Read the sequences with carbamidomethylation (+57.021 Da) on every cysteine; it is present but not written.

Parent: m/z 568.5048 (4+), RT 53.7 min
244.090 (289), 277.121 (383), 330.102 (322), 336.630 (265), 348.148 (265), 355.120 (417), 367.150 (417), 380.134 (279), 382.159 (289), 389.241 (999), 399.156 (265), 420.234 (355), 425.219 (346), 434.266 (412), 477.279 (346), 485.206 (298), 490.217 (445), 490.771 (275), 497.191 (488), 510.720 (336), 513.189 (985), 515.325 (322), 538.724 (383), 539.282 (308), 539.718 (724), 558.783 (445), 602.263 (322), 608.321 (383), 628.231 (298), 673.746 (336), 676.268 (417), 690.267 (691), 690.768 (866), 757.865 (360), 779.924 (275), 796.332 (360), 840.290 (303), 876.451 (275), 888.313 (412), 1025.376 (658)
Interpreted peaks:
y3 +LEK: 389.24
b3 +CGH: 355.12
b5 +AA: 497.19
b6 +M: 628.23
b8 +ME: 888.31
b9 +H: 1025.38
b9^2: 513.19
b12^2 +PQE: 690.27
b12^2 isotope: 690.77
Peptide: CGHAAMMEHPQEFNEILEK, probability 90%
Formula: C96H147N27O31S3
Monoisotopic mass: 2269.9918 Da
Precursor mass error: -0.8 ppm
Matched intensity: 35%
Backbone bonds with an ion: 7 of 18
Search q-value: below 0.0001
Protein match: Pimeloyl-ACP methyl ester carboxylesterase (SAMN05444388_10199, A0A1M5FTS3)
Residues: 229-247
Neutral mass: 2269.990 Da

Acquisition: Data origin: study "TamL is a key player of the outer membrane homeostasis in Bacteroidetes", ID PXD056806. Sample organism: Flavobacterium johnsoniae. Recorded for this sample: medium: CYE medium. The protease here was trypsin. Recorded on timsTOF Pro.